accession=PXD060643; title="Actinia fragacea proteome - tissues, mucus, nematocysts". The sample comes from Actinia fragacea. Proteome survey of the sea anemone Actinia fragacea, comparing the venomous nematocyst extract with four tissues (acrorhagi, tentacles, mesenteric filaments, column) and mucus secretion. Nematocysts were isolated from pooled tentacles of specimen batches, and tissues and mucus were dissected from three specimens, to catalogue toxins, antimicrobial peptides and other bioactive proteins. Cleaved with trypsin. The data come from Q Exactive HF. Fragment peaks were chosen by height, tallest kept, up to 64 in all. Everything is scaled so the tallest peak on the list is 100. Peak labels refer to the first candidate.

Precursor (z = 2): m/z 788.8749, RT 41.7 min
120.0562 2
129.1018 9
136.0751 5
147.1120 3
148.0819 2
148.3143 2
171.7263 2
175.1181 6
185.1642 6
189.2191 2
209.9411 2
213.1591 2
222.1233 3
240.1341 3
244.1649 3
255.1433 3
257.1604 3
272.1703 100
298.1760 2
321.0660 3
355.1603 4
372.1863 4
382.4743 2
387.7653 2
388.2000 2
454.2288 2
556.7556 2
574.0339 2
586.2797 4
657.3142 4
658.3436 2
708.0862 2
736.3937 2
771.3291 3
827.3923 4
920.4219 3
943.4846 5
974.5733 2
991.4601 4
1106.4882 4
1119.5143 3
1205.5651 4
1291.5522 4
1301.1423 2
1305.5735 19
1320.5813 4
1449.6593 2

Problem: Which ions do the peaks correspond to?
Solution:
m/z 175.1181: y1+ +R
m/z 272.1703: y2+ +P
m/z 658.3436: y6+
m/z 920.4219: y8+ +MM
m/z 991.4601: y9+ +A
m/z 1106.4882: y10+ +D
m/z 1205.5651: y11+ +V
m/z 1320.5813: y12+ +D
m/z 257.1604: b2+ +KQ
m/z 372.1863: b3+ +D
m/z 586.2797: b5+ +VD
m/z 657.3142: b6+ +A
m/z 1119.5143: b10+
m/z 1305.5735: b12+ +AD
m/z 255.1433: y2-NH3+
m/z 240.1341: b2-NH3+
m/z 355.1603: b3-NH3+
m/z 454.2288: b4-NH3+
m/z 771.3291: b7-NH3+

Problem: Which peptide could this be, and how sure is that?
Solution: KQDVDAMMSLADPR
Reliability: 99%
Not ruled out: -

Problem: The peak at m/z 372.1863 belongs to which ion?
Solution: m/z: 372.1863 | Ion: b3+ | Description: the first 3 residues (KQD), charge 1+

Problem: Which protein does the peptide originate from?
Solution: Calmodulin-like protein 12 (LOC116305655, A0A6P8IVY0, Actinia tenebrosa), residues 299 to 312.

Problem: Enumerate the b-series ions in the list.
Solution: b2, b3, b5, b6, b10 and b12.

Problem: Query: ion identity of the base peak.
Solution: The peak at m/z 272.1703 belongs to y2+, i.e. the last 2 residues (PR), charge 1+.